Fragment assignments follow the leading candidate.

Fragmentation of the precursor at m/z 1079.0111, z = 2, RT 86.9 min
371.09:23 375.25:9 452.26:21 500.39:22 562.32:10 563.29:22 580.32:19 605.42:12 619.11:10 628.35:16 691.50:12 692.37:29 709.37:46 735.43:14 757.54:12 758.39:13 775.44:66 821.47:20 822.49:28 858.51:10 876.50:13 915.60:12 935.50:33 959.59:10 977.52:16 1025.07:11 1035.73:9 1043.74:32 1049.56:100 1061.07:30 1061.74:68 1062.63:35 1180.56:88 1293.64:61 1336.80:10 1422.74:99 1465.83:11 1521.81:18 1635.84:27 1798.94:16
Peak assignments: y(9) 1049.56, y(12) 1422.74, y(10) 1180.56, y(11) 1293.64, y(8) 935.50, y(18) 2+ 1043.74, y(6) 692.37, y(14) 1635.84, y(7) 821.47, y(13) 1521.81, b(9) 977.52, y(15) 1798.94, b(7) 735.43, y(5) 605.42, b(13) 1465.83, b(9)-H2O 959.59, b(12) 1336.80, y(3) 375.25
Leading candidate: ASSIYNVELMNNESTESLR
Assignment confidence: confident
Mods: none
Calculated monoisotopic mass: 2156.0056 Da
Precursor error: +1.0 ppm
Intensity explained: 55%
Species: Staphylococcus aureus
Neutral mass: 2156.008 Da
Order not shown by the fragments: S2-I4, T15-E16, S17-R19

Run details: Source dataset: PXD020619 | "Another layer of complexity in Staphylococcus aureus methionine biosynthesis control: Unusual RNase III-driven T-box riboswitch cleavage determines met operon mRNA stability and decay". Sample source (organism): Staphylococcus aureus subsp. aureus str. Newman. Sample details: strain: Newman; material: cells; medium: chemically defined medium without methionine; treatment: methionine addition after methionine deprivation; dose: 10 mM methionine; time: 240 min after methionine addition; method: Orbitrap Elite, label-free. Protease: trypsin. Fragment ions were generated by CID. Fragment m/z values are accurate only to about 0.5.